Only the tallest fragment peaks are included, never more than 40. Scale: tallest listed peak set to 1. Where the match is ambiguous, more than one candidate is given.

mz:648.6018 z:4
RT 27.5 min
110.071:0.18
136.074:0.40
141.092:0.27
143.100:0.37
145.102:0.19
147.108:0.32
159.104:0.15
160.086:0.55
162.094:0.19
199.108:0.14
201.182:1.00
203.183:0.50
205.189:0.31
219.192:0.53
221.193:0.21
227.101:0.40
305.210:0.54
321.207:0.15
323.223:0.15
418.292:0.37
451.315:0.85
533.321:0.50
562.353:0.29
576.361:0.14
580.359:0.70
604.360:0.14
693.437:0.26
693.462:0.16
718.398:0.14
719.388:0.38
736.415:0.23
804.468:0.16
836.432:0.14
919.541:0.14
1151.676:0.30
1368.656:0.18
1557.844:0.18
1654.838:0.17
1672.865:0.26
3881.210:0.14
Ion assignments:
- 451.315: y1
- 580.359: y2
- 693.437: y3
- 919.541: y5
- 418.292: b1
- 533.321: b2
- 604.360: b3
- 719.388: b4
- 1151.676: b5
- 1557.844: b8
- 1672.865: b9
- 562.353: y2-H2O
- 804.468: y4-H2O
- 1654.838: b9-H2O
- 576.361: a3
- 199.108: int. PE-CO
- 227.101: int. PE
- 136.074: Y immonium
- 305.210: whole tag
Sequences that fit:
  [iTRAQ8plex]-LDADK[iTRAQ8plex]YENDPELEK[iTRAQ8plex] (prob. 99%)
Chemical formula: C93[13C]21H183N26[15N]3O38 | Theoretical neutral mass: 2590.3894 Da | Intensity explained: 51% | Cleavages seen: 10 of 13 | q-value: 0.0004 | Taxon: Mus musculus | Residues the ladder does not order: Y6-N8, P10-E11

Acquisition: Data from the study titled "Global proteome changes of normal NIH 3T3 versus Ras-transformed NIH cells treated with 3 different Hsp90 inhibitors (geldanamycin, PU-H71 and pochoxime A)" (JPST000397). Sampled organism(s): Mus musculus. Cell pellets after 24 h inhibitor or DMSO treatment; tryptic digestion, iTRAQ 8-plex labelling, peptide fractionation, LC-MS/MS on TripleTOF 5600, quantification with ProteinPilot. The sample: material: cultured fibroblast cells; time: 24 h treatment; medium: DMEM with 10% fetal bovine serum; mixed in run: normal NIH-3T3 and Ras-transformed NIH-3T3 cells treated with vehicle (DMSO), geldanamycin, PU-H71 or pochoxime A. Digest: trypsin. Data were collected on TripleTOF 5600.